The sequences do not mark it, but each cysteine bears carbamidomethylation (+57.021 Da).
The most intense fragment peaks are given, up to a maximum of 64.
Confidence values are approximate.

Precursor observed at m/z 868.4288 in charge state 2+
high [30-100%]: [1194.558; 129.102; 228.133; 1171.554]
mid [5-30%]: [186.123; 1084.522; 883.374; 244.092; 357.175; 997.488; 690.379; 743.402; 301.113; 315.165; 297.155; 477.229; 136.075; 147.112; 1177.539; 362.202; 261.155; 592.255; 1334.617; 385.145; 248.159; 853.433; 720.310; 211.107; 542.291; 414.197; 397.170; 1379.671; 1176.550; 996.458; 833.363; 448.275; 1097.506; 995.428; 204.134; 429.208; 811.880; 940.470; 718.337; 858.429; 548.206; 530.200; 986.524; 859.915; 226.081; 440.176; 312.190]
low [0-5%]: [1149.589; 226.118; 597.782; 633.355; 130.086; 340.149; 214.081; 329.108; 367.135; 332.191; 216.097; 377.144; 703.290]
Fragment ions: y1-H2O (129.102), y1-NH3 (130.086), Imm-Y (136.075), y1 (147.112), internal GK (186.123), b2-NH3 (211.107), internal TN (216.097), internal NE-H2O (226.081), b2 (228.133), internal NE (244.092), y2 (261.155), internal EGK-H2O (297.155), internal NEG (301.113), internal PTL (312.190), internal EGK (315.165), b3-NH3 (340.149), b3 (357.175), y3 (362.202), b4-NH3 (397.170), b4 (414.197), internal NEGK (429.208), y4 (477.229), b5 (542.291), y5 (592.255), y10++ (597.782), y6-NH3 (703.290), internal PTLYQD (718.337), y6 (720.310), y14++ (811.880), precursor-NH3++ (859.915), y7 (883.374), y8 (996.458), y9 (1097.506), y10-H2O (1176.550), y10-NH3 (1177.539), y10 (1194.558), y12 (1379.671)
Top candidate: INEGKPTLYQDDTNK
Match probability: 99%
Alternatives: n/a
Chemical formula: C74H118N20O28
Calculated mass: 1734.8424 Da
Precursor error: +0.3 ppm
Share of listed intensity explained: 70%
Source protein: Periplakin (PPL, A0A671V0I1)

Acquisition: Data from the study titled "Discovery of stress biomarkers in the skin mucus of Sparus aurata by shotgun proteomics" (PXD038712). Source organism: Sparus aurata. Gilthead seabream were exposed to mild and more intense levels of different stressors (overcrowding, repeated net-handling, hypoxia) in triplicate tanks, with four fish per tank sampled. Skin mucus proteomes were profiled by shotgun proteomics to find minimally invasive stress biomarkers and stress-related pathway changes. Conditions of this sample: material: skin mucus; treatment: hypoxia. Peptides were produced with trypsin as the protease. MS/MS acquired on Q Exactive.